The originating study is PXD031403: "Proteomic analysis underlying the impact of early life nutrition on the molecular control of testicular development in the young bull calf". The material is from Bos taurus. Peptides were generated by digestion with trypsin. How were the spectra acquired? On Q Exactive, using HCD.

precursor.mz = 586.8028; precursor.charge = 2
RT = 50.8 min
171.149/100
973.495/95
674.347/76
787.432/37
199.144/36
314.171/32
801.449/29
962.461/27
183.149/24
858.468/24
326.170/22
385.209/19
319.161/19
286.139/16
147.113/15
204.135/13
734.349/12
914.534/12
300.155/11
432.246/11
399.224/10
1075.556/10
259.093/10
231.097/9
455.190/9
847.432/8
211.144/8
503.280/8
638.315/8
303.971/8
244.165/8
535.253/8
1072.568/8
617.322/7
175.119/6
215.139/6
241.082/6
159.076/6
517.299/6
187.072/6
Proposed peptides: {"PLDLAQGAEMK": "firm"}
Calculated monoisotopic mass: 1171.5907 Da
Matched intensity: 16%
Cleavages seen: 5 of 10
Source protein: Oxysterol-binding protein (OSBPL1A, A0A3Q1MG93)
Organism: Bos taurus
Observed mass: 1171.591 Da
Residues the ladder does not order: P1-L2, A5-Q6, G7-M10
Fragment assignments:
- 147.113: y1
- 535.253: y5
- 734.349: y7
- 847.432: y8
- 962.461: y9
- 211.144: b2
- 326.170: b3
- 183.149: a2